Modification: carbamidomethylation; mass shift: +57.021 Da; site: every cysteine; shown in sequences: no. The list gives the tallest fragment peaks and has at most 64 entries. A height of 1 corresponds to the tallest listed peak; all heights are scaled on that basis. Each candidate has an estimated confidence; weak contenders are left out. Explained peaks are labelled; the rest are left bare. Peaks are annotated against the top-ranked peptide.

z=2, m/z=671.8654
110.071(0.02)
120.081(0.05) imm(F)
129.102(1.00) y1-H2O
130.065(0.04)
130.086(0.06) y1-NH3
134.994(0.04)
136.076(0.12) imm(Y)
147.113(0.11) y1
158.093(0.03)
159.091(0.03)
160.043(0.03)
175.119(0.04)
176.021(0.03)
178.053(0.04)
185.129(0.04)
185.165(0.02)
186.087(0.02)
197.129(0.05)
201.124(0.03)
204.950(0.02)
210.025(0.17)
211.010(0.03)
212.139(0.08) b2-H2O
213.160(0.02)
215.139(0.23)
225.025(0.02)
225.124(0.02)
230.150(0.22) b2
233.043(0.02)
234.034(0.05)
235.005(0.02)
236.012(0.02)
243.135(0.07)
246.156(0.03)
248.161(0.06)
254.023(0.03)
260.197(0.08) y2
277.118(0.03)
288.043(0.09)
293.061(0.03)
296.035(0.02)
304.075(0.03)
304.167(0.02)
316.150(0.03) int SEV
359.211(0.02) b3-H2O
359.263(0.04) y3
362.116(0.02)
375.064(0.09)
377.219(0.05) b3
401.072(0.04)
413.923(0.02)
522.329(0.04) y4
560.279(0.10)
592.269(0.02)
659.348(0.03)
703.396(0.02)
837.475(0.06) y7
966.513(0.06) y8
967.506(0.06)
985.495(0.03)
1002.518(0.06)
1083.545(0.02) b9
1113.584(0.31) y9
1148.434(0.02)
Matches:
  TKFESEVYVLK | 99%
Monoisotopic mass: 1341.7180 Da; Mass error: -1.3 ppm; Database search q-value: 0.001

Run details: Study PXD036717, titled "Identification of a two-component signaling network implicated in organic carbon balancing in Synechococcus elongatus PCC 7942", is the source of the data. Species of origin: Synechococcus elongatus PCC 7942 = FACHB-805. Sample details: strain: PCC 7942; material: cells; genotype: sucrose export strain (CscB-SPS); extract: streptavidin-enriched biotinylated proteins; comparison: CikB-APEX2 bait versus parent strain without fusion. Proteins were proteolysed with trypsin. Source instrument: Q Exactive. Fragment peaks have been charge-reduced to 1+ wherever their charge could be determined.